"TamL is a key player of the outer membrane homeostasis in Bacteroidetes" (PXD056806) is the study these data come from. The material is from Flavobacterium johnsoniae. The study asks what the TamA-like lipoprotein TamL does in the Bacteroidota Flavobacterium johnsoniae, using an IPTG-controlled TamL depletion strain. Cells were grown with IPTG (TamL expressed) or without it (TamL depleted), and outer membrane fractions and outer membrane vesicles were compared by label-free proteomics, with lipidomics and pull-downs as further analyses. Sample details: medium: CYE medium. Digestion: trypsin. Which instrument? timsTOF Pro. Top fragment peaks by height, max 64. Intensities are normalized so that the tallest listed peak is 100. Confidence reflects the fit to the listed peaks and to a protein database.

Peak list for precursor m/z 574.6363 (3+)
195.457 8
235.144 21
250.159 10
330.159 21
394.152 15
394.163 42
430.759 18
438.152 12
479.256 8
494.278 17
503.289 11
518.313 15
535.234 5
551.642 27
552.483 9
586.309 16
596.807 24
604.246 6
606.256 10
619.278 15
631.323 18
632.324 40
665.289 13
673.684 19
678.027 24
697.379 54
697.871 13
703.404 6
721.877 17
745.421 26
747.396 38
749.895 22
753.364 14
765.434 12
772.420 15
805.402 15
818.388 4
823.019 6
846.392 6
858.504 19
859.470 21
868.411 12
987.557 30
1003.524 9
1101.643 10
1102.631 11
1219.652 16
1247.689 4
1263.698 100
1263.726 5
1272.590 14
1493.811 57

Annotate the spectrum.
b3 330.159, int. TEY 394.163, y8²⁺ 494.278, y4 503.289, y5 632.324, y6 745.421, y12²⁺ 747.396, b7-H2O 846.392, y7 858.504, y8 987.557, y10 1263.698, y12 1493.811

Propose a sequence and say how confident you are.
DLTEYLELLEEAKR
P(correct): 99%
Alternative assignments: none

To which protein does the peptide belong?
Threonine--tRNA ligase (thrS, A5FP01), residues 225 to 238.

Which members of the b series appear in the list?
b3.

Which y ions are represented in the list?
y4, y5, y6, y7, y8, y10 and y12.